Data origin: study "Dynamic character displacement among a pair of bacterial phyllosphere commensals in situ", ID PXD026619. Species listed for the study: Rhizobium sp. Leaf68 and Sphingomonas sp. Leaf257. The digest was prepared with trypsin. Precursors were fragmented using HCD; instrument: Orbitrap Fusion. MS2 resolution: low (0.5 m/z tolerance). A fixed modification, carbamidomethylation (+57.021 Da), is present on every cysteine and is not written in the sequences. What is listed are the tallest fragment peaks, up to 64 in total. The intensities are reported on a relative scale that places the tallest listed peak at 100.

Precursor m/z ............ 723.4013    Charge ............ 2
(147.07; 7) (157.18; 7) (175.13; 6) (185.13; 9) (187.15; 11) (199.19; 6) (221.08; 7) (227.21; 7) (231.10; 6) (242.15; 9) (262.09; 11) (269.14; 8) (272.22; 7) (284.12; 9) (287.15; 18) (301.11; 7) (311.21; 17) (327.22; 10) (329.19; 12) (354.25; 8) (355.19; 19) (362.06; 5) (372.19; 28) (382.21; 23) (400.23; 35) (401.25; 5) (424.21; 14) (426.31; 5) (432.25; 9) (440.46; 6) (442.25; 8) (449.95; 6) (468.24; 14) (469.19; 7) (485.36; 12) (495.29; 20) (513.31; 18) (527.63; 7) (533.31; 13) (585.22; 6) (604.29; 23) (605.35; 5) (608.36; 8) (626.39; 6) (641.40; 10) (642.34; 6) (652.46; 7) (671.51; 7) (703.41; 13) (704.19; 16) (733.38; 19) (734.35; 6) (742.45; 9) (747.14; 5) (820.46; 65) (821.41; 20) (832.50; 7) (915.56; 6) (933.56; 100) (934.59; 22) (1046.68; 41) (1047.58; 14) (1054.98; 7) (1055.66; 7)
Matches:
#1 ASAGLIISEATGISR (confidence 0.99)
Mods: none
Chemical formula: C61H108N18O22
Monoisotopic mass: 1444.7886 Da
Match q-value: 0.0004
Observed mass: 1444.788 Da
Order not shown by the fragments: A1-G4, G12-I13
Assigned peaks: 933.56 (y9) | 820.46 (y8) | 1046.68 (y10) | 400.23 (b5) | 372.19 (a5) | 604.29 (y6) | 382.21 (b5-H2O) | 934.59 (y9+i) | 495.29 (b6-H2O) | 821.41 (y8+i) | 733.38 (y7) | 287.15 (b4) | 513.31 (b6) | 1047.58 (y10+i) | 533.31 (y5) | 485.36 (a6) | 262.09 (y2) | 432.25 (y4) | 269.14 (b4-H2O) | 608.36 (b7-H2O) | 157.18 (y1-H2O) | 734.35 (y7+i) | 175.13 (y1) | 915.56 (y9-H2O) | 626.39 (b7) | 605.35 (y6+i) | 401.25 (b5+i)